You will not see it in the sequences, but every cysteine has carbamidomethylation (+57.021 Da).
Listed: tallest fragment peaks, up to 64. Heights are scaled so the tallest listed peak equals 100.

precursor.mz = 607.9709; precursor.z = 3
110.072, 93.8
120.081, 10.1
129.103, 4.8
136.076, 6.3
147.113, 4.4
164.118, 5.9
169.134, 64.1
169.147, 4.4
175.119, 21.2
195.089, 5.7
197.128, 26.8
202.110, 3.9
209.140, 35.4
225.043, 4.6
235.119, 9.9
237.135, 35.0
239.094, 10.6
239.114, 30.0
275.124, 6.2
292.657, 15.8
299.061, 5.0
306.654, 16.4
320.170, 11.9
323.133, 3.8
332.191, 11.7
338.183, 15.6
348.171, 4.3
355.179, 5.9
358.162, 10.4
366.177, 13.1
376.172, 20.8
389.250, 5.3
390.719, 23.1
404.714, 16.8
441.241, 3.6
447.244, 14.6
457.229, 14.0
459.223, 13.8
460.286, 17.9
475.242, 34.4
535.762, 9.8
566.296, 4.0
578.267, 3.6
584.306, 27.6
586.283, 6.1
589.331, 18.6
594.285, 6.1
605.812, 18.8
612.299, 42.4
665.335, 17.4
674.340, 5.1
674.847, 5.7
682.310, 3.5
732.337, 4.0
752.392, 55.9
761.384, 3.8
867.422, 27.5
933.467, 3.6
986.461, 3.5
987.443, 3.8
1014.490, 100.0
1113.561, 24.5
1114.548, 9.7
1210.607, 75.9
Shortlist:
#1 HVTHHPVFDYEATLR [secure]
Mods: none | Molecular formula: C83H120N24O23 | Cleavages seen: 12 of 14 | Source protein: HLA class I histocompatibility antigen, alpha chain G (HLA-G, P17693) | Residues: 212-226 | Species: Homo sapiens
Peak annotations:
1014.490 y8
110.072 imm H
1210.607 y10
169.134 int. PV-CO
752.392 y6
612.299 b5
209.140 a2
237.135 b2
475.242 b4
239.114 int. TH
584.306 a5
867.422 y7
197.128 int. PV
1113.561 y9
175.119 y1
376.172 int. THH
605.812 y10++
589.331 y5
460.286 y4
665.335 y11-H2O++
404.714 b7++
306.654 b5++
338.183 b3
447.244 a4
457.229 b4-H2O
459.223 int. PVFD
320.170 b3-H2O
358.162 int. THH-H2O
120.081 imm F
235.119 int. HP
535.762 b9++
136.076 imm Y
275.124 int. HH
594.285 b5-H2O
355.179 b6++
674.847 y11++ M+1
389.250 y3
674.340 y11++

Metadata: Sampled organism(s): Homo sapiens. Fragmentation | HCD.